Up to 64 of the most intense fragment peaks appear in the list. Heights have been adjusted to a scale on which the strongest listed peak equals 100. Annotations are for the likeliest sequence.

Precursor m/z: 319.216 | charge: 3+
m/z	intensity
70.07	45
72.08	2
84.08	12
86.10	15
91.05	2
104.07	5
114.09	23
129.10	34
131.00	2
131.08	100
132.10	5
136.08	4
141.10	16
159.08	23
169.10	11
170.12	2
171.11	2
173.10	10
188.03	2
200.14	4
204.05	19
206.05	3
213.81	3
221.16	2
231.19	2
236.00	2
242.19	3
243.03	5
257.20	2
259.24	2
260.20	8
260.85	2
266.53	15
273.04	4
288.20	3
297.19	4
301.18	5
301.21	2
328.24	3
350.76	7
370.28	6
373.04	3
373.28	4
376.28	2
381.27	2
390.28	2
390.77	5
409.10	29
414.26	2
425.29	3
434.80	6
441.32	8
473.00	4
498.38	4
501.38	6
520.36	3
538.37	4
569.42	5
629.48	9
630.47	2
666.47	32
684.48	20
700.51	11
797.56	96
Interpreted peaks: [(132.10, "y1+"), (260.20, "y2+"), (373.28, "y3+"), (501.38, "y4+"), (629.48, "y5+"), (700.51, "y6+"), (350.76, "y6++"), (797.56, "y7+"), (266.53, "y7+++"), (434.80, "y8++"), (159.08, "b2+"), (114.09, "y1-H2O+"), (242.19, "y2-H2O+"), (390.77, "y7-NH3++"), (131.08, "a2+"), (141.10, "int. AP-CO"), (169.10, "int. AP"), (200.14, "int. AK"), (257.20, "int. KK"), (297.19, "int. PAK"), (328.24, "int. AKK"), (370.28, "int. KKI"), (425.29, "int. PAKK"), (441.32, "int. AKKI"), (498.38, "int. KKIK"), (538.37, "int. PAKKI"), (666.47, "int. PAKKIK"), (70.07, "P immonium"), (84.08, "K-NH3 immonium"), (86.10, "L/I immonium")]
Peptide: SAPAKKIKL
Conf.: very strong, 99%
Runners-up: none in contention
Molecular formula: C44H82N12O11; Theoretical neutral mass: 954.6226 Da; Share of listed intensity explained: 72%; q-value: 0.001; Protein match: E3 ubiquitin-protein ligase RBBP6 (RBBP6, Q7Z6E9); Residues: 1203-1211; Precursor neutral mass: 954.626 Da; Residues the ladder does not order: none

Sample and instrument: Biological source: Homo sapiens. Recorded for this sample: extract: MHC class I immunoprecipitated peptides. Enzyme: none (no digestion step). Acquisition instrument: orbitrap.